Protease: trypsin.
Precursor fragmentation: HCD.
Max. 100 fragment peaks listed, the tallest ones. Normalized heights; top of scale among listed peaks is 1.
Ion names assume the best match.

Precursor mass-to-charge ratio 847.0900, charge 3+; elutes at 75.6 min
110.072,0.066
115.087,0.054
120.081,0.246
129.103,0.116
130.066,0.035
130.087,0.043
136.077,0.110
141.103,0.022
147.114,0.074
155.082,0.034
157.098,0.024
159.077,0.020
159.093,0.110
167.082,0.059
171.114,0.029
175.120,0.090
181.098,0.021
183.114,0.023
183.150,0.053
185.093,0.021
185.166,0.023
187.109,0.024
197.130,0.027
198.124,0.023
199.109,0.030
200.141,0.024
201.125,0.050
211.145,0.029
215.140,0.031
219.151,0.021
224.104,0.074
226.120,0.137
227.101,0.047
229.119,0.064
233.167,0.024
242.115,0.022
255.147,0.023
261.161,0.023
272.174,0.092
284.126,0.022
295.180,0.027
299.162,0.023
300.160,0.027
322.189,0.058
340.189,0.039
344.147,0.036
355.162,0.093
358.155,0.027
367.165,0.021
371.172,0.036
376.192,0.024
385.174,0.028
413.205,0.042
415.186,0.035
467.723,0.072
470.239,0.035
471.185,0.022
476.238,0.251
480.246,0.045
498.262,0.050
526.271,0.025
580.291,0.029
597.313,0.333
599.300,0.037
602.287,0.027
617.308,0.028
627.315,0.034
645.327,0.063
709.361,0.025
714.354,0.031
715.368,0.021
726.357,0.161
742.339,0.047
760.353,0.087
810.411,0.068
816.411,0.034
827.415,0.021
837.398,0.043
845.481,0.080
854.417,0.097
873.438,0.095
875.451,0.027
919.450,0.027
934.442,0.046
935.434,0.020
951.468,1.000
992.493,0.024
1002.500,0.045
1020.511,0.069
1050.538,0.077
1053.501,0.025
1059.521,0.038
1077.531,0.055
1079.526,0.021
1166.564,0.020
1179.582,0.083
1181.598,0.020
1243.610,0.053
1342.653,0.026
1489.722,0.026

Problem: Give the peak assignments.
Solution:
mz,ion
120.081,F immonium
155.082,int GP
157.098,int PS-CO
159.077,b2
167.082,int PS-H2O
175.120,y1
185.093,int PS
187.109,int SV
197.130,int VP
198.124,int PQ-CO
201.125,int DI-CO
224.104,int GPS-H2O
226.120,int PQ
229.119,int DI
233.167,int LF-CO
242.115,int GPS
255.147,y2-NH3
261.161,int LF
272.174,y2
284.126,int GPE
299.162,y5²⁺
340.189,int PEL
355.162,int PQE
367.165,b4-H2O
376.192,int LFD
385.174,b4
413.205,int PSVE
467.723,y8-NH3²⁺
476.238,y8²⁺
480.246,b5-H2O
498.262,b5
580.291,y5-NH3
597.313,y5
602.287,int PELFD
627.315,b6-H2O
645.327,b6
715.368,int PELFDI
726.357,y6
742.339,b7-H2O
760.353,b7
854.417,y7
873.438,b8
934.442,y8-NH3
951.468,y8
1002.500,b9-H2O
1020.511,b9
1050.538,y9
1059.521,b10-H2O
1077.531,b10
1179.582,y10
1243.610,b12-H2O
1489.722,b14

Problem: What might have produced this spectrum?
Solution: {"TGPELFDIFGPSVEVPQEPNNPR": "very strong, 99%"}

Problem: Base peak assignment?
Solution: m/z 951.468 is due to y8, that is, the last 8 residues (PQEPNNPR), charge 1+.